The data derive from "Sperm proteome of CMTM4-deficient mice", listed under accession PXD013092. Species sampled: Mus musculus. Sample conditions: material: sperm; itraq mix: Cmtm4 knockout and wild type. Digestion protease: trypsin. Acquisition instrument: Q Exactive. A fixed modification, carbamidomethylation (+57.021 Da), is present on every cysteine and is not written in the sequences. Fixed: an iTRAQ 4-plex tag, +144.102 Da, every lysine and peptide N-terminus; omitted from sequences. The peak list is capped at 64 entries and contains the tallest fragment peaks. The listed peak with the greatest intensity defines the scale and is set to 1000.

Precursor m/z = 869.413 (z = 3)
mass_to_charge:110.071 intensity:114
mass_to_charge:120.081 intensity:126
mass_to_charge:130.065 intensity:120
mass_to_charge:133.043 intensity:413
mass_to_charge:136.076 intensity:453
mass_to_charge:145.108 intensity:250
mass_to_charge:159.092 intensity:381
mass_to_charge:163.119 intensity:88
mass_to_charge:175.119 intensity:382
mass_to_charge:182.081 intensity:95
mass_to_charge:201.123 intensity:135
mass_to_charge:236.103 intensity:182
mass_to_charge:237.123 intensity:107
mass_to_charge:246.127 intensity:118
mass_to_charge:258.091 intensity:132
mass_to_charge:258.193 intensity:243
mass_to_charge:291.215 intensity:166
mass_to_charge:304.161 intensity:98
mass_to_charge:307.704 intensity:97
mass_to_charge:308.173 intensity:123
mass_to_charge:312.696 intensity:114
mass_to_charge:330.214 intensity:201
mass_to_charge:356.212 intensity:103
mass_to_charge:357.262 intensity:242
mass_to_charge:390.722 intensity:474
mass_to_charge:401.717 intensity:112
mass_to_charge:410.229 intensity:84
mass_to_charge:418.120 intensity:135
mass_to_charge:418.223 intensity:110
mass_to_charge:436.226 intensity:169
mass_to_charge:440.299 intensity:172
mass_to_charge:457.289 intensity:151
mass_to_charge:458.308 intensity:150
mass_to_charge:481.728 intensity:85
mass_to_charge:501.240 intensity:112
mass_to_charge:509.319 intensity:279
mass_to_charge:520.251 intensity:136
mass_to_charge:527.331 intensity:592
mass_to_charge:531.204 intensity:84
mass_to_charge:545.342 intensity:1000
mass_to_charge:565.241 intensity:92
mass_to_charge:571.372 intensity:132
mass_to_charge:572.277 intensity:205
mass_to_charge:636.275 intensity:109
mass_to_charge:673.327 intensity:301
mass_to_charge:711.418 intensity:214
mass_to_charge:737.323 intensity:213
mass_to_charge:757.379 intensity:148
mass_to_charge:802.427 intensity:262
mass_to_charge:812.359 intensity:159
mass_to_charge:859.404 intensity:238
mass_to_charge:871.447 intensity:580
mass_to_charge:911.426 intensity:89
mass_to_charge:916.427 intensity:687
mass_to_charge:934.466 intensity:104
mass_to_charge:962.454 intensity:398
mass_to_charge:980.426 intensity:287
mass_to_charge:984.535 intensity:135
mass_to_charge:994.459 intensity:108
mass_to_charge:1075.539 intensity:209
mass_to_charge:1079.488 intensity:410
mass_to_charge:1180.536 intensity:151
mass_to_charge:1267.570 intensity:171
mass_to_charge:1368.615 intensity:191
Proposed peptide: LVTSPCCIVTSTYGWTANM(ox)ER 99%
Mods: oxidation on M19
Elemental formula: C108[13C]3H176N29[15N]O36S3
Calculated monoisotopic mass: 2605.2097 Da
Matched intensity: 63%
Backbone bonds with an ion: 13 of 20
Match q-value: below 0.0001
Protein: Heat shock protein HSP 90-alpha (Hsp90aa1, P07901)
Protein positions: 593-613
Taxon: Mus musculus
Precursor neutral mass: 2605.217 Da
Interpreted peaks: 175.12 y1 +R | 304.16 y2 +E | 565.24 y4 +NM(ox) | 636.28 y5 +A | 737.32 y6 +T | 980.43 y8 +GW | 258.19 b1 +L | 357.26 b2 +V | 458.31 b3 +T | 545.34 b4 +S | 802.43 b6 +PC | 962.45 b7 +C | 1075.54 b8 +I | 501.24 y4-CH4SO | 572.28 y5-CH4SO | 673.33 y6-CH4SO | 859.40 y7-CH4SO | 916.43 y8-CH4SO | 1079.49 y9-CH4SO | 1180.54 y10-CH4SO | 1267.57 y11-CH4SO | 1368.62 y12-CH4SO | 440.30 b3-H2O | 527.33 b4-H2O | 934.47 a7 | 418.12 int(PCC) | 531.20 int(PCCI) | 133.04 Imm-C(cam) | 136.08 Imm-Y | 159.09 Imm-W | 145.11 intact tag